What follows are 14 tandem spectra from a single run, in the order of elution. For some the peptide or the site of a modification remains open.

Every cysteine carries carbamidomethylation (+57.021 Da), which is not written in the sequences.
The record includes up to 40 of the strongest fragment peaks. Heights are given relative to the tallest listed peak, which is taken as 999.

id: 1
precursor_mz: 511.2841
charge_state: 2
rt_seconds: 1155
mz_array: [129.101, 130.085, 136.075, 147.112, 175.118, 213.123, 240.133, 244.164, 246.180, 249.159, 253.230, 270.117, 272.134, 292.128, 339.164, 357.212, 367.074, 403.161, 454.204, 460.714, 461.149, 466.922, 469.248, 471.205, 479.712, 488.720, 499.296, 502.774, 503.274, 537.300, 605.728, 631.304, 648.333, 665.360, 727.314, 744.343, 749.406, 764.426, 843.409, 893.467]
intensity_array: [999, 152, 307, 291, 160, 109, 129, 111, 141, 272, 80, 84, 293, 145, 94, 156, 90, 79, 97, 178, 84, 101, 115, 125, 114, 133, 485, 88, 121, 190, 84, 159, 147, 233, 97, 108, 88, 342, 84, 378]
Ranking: {"KEVQYQVK": "confident, 99%"}
Modifications: none | Molecular formula: C46H76N12O14 | Precursor mass error: -6.6 ppm | Intensity explained: 51% | Bond coverage: 7 of 7 | Neutral mass: 1020.554 Da
Peak labels:
* 147.112 = y1
* 246.180 = y2
* 537.300 = y4
* 665.360 = y5
* 764.426 = y6
* 893.467 = y7
* 357.212 = b3
* 648.333 = b5
* 129.101 = y1-H2O
* 130.085 = y1-NH3
* 240.133 = b2-H2O
* 631.304 = b5-NH3
* 502.774 = precursor-NH3 2+
* 136.075 = imm(Y)

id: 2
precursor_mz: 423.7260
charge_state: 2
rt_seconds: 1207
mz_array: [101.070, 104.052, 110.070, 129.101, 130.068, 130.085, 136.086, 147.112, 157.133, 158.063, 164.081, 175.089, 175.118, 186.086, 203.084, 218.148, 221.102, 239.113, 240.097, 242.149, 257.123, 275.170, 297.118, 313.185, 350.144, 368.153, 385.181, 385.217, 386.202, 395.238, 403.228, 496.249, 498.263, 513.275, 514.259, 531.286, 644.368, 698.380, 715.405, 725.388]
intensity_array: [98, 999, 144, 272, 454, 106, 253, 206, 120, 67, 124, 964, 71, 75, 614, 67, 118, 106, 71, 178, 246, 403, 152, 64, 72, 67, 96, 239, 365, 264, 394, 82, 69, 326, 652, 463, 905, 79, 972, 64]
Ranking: {"MAIQQGAK": "confident, 99%"}
Modifications: none | Molecular formula: C35H63N11O11S | Precursor mass error: -6.5 ppm | Intensity explained: 76% | Bond coverage: 7 of 7 | Neutral mass: 845.437 Da
Peak labels:
* 147.112 = y1
* 218.148 = y2
* 275.170 = y3
* 403.228 = y4
* 531.286 = y5
* 644.368 = y6
* 715.405 = y7
* 203.084 = b2
* 129.101 = y1-H2O
* 130.085 = y1-NH3
* 385.217 = y4-H2O
* 386.202 = y4-NH3
* 514.259 = y5-NH3
* 698.380 = y7-NH3
* 175.089 = a2
* 186.086 = int QG
* 242.149 = int IQ
* 257.123 = int QQ
* 313.185 = int AIQ
* 385.181 = int QQGA
* 101.070 = imm(Q)
* 104.052 = imm(M)

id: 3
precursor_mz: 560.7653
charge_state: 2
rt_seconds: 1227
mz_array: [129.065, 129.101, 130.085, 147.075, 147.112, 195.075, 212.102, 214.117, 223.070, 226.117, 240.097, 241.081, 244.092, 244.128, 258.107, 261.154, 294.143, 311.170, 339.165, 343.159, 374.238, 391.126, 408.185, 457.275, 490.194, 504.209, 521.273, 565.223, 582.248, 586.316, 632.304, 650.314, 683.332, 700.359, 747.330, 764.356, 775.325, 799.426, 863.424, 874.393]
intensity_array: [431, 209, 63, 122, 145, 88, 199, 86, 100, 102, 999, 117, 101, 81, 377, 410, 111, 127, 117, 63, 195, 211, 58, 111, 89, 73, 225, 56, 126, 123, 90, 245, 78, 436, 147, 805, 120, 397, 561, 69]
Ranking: {"EQVNEM[+15.9949]INK": "confident, 99%"}
Modifications: oxidation on M6 | Molecular formula: C45H77N13O18S | Precursor mass error: -6.2 ppm | Intensity explained: 80% | Bond coverage: 7 of 8 | Neutral mass: 1119.516 Da
Peak labels:
* 147.112 = y1
* 261.154 = y2
* 374.238 = y3
* 521.273 = y4
* 650.314 = y5
* 764.356 = y6
* 863.424 = y7
* 258.107 = b2
* 129.101 = y1-H2O
* 130.085 = y1-NH3
* 244.128 = y2-NH3
* 457.275 = y4-CH4SO
* 586.316 = y5-CH4SO
* 632.304 = y5-H2O
* 700.359 = y6-CH4SO
* 747.330 = y6-NH3
* 799.426 = y7-CH4SO
* 240.097 = b2-H2O
* 241.081 = b2-NH3
* 339.165 = b3-H2O
* 582.248 = b5-H2O
* 214.117 = int VN
* 244.092 = int NE
* 343.159 = int VNE
* 391.126 = int NEM[+15.9949]
* 490.194 = int VNEM[+15.9949]
* 504.209 = int NEM[+15.9949]I

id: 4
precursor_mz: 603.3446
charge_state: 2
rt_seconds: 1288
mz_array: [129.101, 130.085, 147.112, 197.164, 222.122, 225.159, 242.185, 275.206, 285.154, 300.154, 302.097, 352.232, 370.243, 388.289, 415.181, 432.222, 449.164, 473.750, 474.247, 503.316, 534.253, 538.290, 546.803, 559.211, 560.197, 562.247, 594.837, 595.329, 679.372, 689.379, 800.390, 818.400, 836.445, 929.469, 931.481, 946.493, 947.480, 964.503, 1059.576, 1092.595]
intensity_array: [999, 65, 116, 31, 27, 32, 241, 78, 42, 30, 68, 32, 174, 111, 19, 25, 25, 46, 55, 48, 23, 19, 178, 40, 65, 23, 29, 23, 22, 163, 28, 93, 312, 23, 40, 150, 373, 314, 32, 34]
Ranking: {"IADVKKDFAAK": "fairly confident, 90%"}
Modifications: none | Molecular formula: C55H92N14O16 | Precursor mass error: -5.7 ppm | Intensity explained: 36% | Bond coverage: 4 of 10 | Neutral mass: 1204.675 Da
Peak labels:
* 147.112 = y1
* 679.372 = y6
* 1092.595 = y10
* 546.803 = y10 2+
* 300.154 = b3
* 1059.576 = b10
* 129.101 = y1-H2O
* 130.085 = y1-NH3
* 534.253 = y5-NH3
* 538.290 = y10-NH3 2+

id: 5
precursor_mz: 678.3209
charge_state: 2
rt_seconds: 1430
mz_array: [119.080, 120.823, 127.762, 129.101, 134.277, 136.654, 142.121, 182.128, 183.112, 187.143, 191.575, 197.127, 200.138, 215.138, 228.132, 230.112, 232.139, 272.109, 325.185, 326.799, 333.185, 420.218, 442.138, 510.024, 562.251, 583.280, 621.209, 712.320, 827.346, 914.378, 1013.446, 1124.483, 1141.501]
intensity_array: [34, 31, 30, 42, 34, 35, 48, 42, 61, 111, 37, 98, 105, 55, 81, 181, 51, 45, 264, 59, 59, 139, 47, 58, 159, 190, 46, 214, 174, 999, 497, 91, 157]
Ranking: {"ITQVSDEYSTGR": "confident, 99%"}
Modifications: none | Molecular formula: C56H90N16O23 | Precursor mass error: -6.8 ppm | Intensity explained: 85% | Bond coverage: 9 of 11 | Neutral mass: 1354.627 Da
Peak labels:
* 232.139 = y2
* 333.185 = y3
* 420.218 = y4
* 583.280 = y5
* 712.320 = y6
* 827.346 = y7
* 914.378 = y8
* 1013.446 = y9
* 1141.501 = y10
* 215.138 = b2
* 1124.483 = y10-NH3
* 562.251 = y10-H2O 2+
* 197.127 = b2-H2O
* 325.185 = b3-H2O
* 187.143 = a2
* 200.138 = int QV-CO
* 228.132 = int QV
* 230.112 = int TQ

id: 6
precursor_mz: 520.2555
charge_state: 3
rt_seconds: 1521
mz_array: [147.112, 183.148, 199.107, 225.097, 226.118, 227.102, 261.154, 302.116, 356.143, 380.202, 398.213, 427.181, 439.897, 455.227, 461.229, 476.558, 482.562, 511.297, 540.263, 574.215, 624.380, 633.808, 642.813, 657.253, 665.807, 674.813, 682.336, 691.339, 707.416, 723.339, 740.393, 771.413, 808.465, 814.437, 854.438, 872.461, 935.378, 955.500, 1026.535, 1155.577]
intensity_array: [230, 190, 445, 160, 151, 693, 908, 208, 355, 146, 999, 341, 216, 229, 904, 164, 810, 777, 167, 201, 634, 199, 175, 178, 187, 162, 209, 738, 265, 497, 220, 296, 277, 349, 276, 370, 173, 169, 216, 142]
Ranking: {"IPEEAM[+15.9949]TM[+15.9949]ILHGGK": "confident, 99%"}
Modifications: oxidation on M6 and oxidation on M8 | Molecular formula: C66H111N17O22S2 | Precursor mass error: -5.4 ppm | Intensity explained: 67% | Bond coverage: 10 of 13 | Neutral mass: 1557.745 Da
Peak labels:
* 147.112 = y1
* 261.154 = y3
* 398.213 = y4
* 511.297 = y5
* 624.380 = y6
* 771.413 = y7
* 872.461 = y8
* 674.813 = y12 2+
* 723.339 = y13 2+
* 482.562 = y13 3+
* 540.263 = b5
* 935.378 = b8
* 380.202 = y4-H2O
* 707.416 = y7-CH4SO
* 808.465 = y8-CH4SO
* 955.500 = y9-CH4SO
* 1026.535 = y10-CH4SO
* 1155.577 = y11-CH4SO
* 642.813 = y12-CH4SO 2+
* 665.807 = y12-H2O 2+
* 691.339 = y13-CH4SO 2+
* 183.148 = a2
* 356.143 = int PEE
* 427.181 = int PEEA
* 574.215 = int PEEAM[+15.9949]

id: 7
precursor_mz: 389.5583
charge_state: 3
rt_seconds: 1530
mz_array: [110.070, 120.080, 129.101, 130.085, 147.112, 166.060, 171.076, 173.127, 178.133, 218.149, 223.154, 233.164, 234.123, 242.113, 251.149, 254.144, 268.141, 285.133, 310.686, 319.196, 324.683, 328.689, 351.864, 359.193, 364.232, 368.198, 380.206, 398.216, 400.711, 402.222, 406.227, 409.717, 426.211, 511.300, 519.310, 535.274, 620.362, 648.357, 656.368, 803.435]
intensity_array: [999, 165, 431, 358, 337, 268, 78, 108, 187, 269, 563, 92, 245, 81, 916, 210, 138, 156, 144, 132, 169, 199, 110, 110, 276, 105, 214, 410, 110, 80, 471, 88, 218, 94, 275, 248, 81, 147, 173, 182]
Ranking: {"LHIFHLSTAK": "confident, 99%"}
Modifications: none | Molecular formula: C55H87N15O13 | Precursor mass error: -6.6 ppm | Intensity explained: 75% | Bond coverage: 9 of 9 | Neutral mass: 1165.653 Da
Peak labels:
* 147.112 = y1
* 218.149 = y2
* 319.196 = y3
* 406.227 = y4
* 519.310 = y5
* 656.368 = y6
* 328.689 = y6 2+
* 803.435 = y7
* 402.222 = y7 2+
* 351.864 = y9 3+
* 251.149 = b2
* 364.232 = b3
* 511.300 = b4
* 648.357 = b5
* 324.683 = b5 2+
* 129.101 = y1-H2O
* 130.085 = y1-NH3
* 223.154 = a2
* 620.362 = a5
* 285.133 = int FH
* 398.216 = int HIF
* 535.274 = int HIFH
* 110.070 = imm(H)
* 120.080 = imm(F)

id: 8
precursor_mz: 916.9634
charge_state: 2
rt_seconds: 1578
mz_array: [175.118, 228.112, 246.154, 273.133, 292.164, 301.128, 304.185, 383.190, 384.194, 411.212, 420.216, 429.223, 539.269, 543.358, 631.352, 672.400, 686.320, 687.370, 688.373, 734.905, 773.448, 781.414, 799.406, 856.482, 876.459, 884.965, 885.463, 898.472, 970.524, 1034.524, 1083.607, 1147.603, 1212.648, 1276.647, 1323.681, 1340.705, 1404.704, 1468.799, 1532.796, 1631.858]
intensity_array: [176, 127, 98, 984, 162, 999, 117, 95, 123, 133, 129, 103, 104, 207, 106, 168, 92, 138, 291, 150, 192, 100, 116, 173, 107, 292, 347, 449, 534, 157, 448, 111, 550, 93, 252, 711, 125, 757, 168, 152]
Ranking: {"HYKQEINM[+15.9949]TEALIAR": "confident, 99%"}
Modifications: oxidation on M8 | Molecular formula: C79H129N23O25S | Precursor mass error: -7.0 ppm | Intensity explained: 77% | Bond coverage: 10 of 14 | Neutral mass: 1831.912 Da
Peak labels:
* 175.118 = y1
* 246.154 = y2
* 543.358 = y5
* 672.400 = y6
* 773.448 = y7
* 1034.524 = y9
* 1147.603 = y10
* 1276.647 = y11
* 1404.704 = y12
* 1532.796 = y13
* 301.128 = b2
* 429.223 = b3
* 686.320 = b5
* 799.406 = b6
* 856.482 = y8-CH4SO
* 970.524 = y9-CH4SO
* 1083.607 = y10-CH4SO
* 1212.648 = y11-CH4SO
* 1340.705 = y12-CH4SO
* 1468.799 = y13-CH4SO
* 1631.858 = y14-CH4SO
* 411.212 = b3-H2O
* 539.269 = b4-H2O
* 273.133 = a2
* 884.965 = precursor-CH4SO 2+
* 885.463 = precursor-CH4SO 2+ isotope

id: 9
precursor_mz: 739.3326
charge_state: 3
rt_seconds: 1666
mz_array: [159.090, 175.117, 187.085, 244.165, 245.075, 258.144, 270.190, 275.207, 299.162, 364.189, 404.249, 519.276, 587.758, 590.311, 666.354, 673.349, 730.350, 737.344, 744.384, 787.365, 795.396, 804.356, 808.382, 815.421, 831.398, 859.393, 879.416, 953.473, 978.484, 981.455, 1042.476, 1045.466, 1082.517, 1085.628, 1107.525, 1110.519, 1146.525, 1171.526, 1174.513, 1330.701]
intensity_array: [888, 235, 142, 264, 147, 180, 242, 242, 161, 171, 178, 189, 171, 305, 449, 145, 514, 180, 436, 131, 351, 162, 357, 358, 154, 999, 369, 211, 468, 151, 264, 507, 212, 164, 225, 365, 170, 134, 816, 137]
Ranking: {"RLPTM[+15.9949]DEWEYAAM[+15.9949]ADEKK": "confident, 99%"}
Modifications: oxidation on M5 and oxidation on M13 | Molecular formula: C95H146N24O33S2 | Precursor mass error: -7.5 ppm | Intensity explained: 85% | Bond coverage: 12 of 17 | Neutral mass: 2214.976 Da
Peak labels:
* 275.207 = y2
* 404.249 = y3
* 519.276 = y4
* 590.311 = y5
* 737.344 = y6
* 808.382 = y7
* 879.416 = y8
* 1042.476 = y9
* 1171.526 = y10
* 270.190 = b2
* 730.350 = b6
* 859.393 = b7
* 1045.466 = b8
* 1174.513 = b9
* 587.758 = b9 2+
* 673.349 = y6-CH4SO
* 744.384 = y7-CH4SO
* 815.421 = y8-CH4SO
* 978.484 = y9-CH4SO
* 1107.525 = y10-CH4SO
* 175.117 = b3-H2O 2+
* 299.162 = b5-H2O 2+
* 666.354 = b6-CH4SO
* 795.396 = b7-CH4SO
* 1110.519 = b9-CH4SO
* 831.398 = a7
* 1146.525 = a9
* 245.075 = int DE
* 258.144 = int EK
* 159.090 = imm(W)

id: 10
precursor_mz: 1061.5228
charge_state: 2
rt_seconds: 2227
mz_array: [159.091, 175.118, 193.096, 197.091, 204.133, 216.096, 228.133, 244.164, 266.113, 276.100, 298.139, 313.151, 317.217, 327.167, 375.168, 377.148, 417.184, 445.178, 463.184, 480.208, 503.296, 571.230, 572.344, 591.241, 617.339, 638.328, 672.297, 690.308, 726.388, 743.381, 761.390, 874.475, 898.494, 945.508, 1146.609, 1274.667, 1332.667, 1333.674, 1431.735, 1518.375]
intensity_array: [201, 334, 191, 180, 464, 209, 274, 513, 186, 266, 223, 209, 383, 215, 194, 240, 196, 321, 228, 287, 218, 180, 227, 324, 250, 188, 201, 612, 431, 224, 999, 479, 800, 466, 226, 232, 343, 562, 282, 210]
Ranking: {"GIGYNTNQSEIAIGSGGWIGK": "fairly confident, 90%"}
Modifications: none | Molecular formula: C93H144N26O31 | Precursor mass error: -8.5 ppm | Intensity explained: 33% | Bond coverage: 9 of 20 | Neutral mass: 2121.031 Da
Peak labels:
* 204.133 = y2
* 317.217 = y3
* 503.296 = y4
* 617.339 = y6
* 761.390 = y8
* 874.475 = y9
* 945.508 = y10
* 1274.667 = y13
* 228.133 = b3
* 743.381 = y8-H2O
* 159.091 = imm(W)

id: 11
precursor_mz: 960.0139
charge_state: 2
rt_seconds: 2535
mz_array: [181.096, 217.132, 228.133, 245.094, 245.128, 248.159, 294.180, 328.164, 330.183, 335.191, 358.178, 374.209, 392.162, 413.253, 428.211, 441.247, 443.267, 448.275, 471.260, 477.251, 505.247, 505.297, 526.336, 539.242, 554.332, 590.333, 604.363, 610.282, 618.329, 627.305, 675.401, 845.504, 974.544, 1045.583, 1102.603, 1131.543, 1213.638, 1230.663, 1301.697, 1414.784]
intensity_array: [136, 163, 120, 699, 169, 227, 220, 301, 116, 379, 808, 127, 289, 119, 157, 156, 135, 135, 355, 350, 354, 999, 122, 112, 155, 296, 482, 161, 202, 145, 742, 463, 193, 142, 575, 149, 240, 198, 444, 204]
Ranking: {"FPM[+15.9949]LLAQGAEGIAVGLSTK": "confident, 99%"}
Modifications: oxidation on M3 | Molecular formula: C86H143N21O26S | Precursor mass error: -5.3 ppm | Intensity explained: 88% | Bond coverage: 16 of 18 | Neutral mass: 1918.013 Da
Peak labels:
* 248.159 = y2
* 335.191 = y3
* 448.275 = y4
* 505.297 = y5
* 604.363 = y6
* 675.401 = y7
* 845.504 = y9
* 974.544 = y10
* 1045.583 = y11
* 1102.603 = y12
* 1230.663 = y13
* 1301.697 = y14
* 1414.784 = y15
* 245.128 = b2
* 392.162 = b3
* 505.247 = b4
* 618.329 = b5
* 1131.543 = b11
* 1213.638 = y13-NH3
* 328.164 = b3-CH4SO
* 441.247 = b4-CH4SO
* 554.332 = b5-CH4SO
* 217.132 = a2
* 477.251 = a4
* 590.333 = a5
* 228.133 = int AVG
* 245.094 = int PM[+15.9949]
* 358.178 = int PM[+15.9949]L
* 374.209 = int M[+15.9949]LL
* 471.260 = int PM[+15.9949]LL

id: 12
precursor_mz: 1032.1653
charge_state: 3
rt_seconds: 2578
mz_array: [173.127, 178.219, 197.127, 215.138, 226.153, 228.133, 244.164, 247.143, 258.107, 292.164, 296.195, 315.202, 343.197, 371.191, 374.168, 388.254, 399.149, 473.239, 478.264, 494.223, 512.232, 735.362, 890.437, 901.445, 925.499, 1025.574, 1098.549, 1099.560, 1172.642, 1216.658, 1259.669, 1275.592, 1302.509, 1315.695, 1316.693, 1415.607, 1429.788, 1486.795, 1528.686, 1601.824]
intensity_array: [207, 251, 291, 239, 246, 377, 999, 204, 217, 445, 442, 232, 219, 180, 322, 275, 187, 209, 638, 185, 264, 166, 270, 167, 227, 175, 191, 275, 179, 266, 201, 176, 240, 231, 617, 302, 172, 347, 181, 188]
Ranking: {"YKAEGIGLPFEVEEGHFDDILEQYAPK": "tentative, 60%", "something else": "tentative, 40%"}
Neutral mass: 3093.474 Da
Peak labels:
* 244.164 = y2
* 315.202 = y3
* 478.264 = y4
* 735.362 = y6
* 292.164 = b2
* 226.153 = y2-H2O
* 228.133 = int GIG
* 258.107 = int AEG
* 371.191 = int LEQ
* 374.168 = int PFE
* 473.239 = int PFEV

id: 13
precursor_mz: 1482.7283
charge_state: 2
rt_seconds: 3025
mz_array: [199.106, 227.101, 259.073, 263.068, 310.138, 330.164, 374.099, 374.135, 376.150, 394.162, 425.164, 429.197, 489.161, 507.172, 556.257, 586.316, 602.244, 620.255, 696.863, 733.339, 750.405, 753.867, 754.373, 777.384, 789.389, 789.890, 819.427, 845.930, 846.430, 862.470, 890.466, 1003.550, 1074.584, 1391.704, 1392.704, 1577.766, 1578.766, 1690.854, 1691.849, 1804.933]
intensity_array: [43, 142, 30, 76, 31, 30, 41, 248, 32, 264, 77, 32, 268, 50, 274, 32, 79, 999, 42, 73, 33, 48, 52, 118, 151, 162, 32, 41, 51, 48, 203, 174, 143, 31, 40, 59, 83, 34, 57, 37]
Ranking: {"APGVSVEHIIASTEADLIIEGEIPEM[+15.9949]DI": "fairly confident, 90%"}
Modifications: oxidation on M26 | Molecular formula: C129H210N30O47S | Precursor mass error: -8.9 ppm | Intensity explained: 89% | Bond coverage: 10 of 27 | Neutral mass: 2963.442 Da
Peak labels:
* 394.162 = y3
* 620.255 = y5
* 733.339 = y6
* 777.384 = b8
* 890.466 = b9
* 1003.550 = b10
* 1074.584 = b11
* 1391.704 = b14
* 1577.766 = b16
* 789.389 = b16 2+
* 1690.854 = b17
* 845.930 = b17 2+
* 330.164 = y3-CH4SO
* 376.150 = y3-H2O
* 556.257 = y5-CH4SO
* 602.244 = y5-H2O
* 862.470 = a9
* 199.106 = int PE-CO
* 227.101 = int PE
* 263.068 = int M[+15.9949]D
* 374.135 = int PEM[+15.9949]
* 429.197 = int EADL
* 489.161 = int PEM[+15.9949]D
* 789.890 = b16 2+ isotope
* 846.430 = b17 2+ isotope
* 1392.704 = b14 isotope
* 1578.766 = b16 isotope
* 1691.849 = b17 isotope

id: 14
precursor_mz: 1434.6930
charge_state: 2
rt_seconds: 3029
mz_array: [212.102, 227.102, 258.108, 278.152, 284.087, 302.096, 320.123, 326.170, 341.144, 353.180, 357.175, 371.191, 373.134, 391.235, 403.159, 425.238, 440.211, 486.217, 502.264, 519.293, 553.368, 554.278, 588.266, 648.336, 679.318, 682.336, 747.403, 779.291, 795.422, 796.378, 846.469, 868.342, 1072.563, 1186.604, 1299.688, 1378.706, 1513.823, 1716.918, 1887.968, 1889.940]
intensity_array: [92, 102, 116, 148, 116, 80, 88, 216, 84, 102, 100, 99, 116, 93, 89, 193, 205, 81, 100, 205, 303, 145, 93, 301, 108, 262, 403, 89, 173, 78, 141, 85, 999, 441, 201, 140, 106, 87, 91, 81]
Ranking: {"IAEGDFSNFGDTTTLLNPEVVEQIMK": "confident, 99%"}
Modifications: none | Molecular formula: C126H198N30O44S | Precursor mass error: -6.4 ppm | Intensity explained: 80% | Bond coverage: 13 of 25 | Neutral mass: 2867.371 Da
Peak labels:
* 278.152 = y2
* 391.235 = y3
* 519.293 = y4
* 648.336 = y5
* 747.403 = y6
* 846.469 = y7
* 1072.563 = y9
* 1186.604 = y10
* 1299.688 = y11
* 1513.823 = y13
* 1887.968 = y17
* 371.191 = b4
* 486.217 = b5
* 502.264 = y4-NH3
* 353.180 = b4-H2O
* 212.102 = int NP
* 227.102 = int PE
* 258.108 = int EQ
* 284.087 = int EGD-H2O
* 302.096 = int EGD
* 320.123 = int GDF
* 326.170 = int PEV
* 341.144 = int NPE
* 357.175 = int VEQ
* 373.134 = int AEGD
* 425.238 = int PEVV
* 440.211 = int NPEV
* 554.278 = int PEVVE
* 682.336 = int PEVVEQ

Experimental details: The origin of the sample is Flavobacterium johnsoniae UW101. The sample: strain: UW101; material: soluble fraction; extract: SDS-PAGE gel bands, trypsin digest. Cleavage enzyme: trypsin. Measurements were performed with Orbitrap Fusion Lumos as the instrument.